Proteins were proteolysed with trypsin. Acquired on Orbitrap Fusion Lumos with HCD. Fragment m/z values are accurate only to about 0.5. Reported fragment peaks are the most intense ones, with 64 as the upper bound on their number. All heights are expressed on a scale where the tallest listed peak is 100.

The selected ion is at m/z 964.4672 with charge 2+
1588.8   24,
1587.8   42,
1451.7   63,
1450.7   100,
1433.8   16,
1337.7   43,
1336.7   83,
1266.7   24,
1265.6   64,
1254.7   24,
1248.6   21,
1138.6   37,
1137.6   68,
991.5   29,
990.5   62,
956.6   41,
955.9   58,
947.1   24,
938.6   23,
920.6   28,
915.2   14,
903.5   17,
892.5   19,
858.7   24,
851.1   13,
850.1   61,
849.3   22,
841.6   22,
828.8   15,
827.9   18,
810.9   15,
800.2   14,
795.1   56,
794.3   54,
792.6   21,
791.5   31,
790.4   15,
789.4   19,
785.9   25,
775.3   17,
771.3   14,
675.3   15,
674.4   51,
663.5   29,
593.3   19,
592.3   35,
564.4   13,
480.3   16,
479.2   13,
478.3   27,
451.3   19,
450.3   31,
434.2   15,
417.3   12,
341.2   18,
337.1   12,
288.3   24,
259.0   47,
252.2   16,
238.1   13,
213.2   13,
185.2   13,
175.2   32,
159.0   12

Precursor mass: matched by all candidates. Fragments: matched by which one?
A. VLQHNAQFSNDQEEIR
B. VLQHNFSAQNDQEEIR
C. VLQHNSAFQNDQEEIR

VLQHNAQFSNDQEEIR, listed as A. Totals of matched b and y ions: 23 for A, 17 for B and 17 for C.

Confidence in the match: almost certain
Peak annotations:
  175.2 y1
  185.2 a2
  213.2 b2
  288.3 y2
  341.2 b3
  417.3 y3
  450.3 a4
  478.3 b4
  564.4 a5
  592.3 b5
  663.5 b6
  674.4 y5
  675.3 y5+i
  771.3 y6-H2O
  789.4 y6
  791.5 b7
  794.3 y13²⁺
  858.7 y14²⁺
  903.5 y7
  915.2 y15²⁺
  920.6 b8-H2O
  938.6 b8
  955.9 parent-H2O²⁺
  990.5 y8
  991.5 y8+i
  1137.6 y9
  1138.6 y9+i
  1248.6 y10-NH3
  1254.7 b11
  1265.6 y10
  1266.7 y10+i
  1336.7 y11
  1337.7 y11+i
  1433.8 y12-NH3
  1450.7 y12
  1451.7 y12+i
  1587.8 y13
  1588.8 y13+i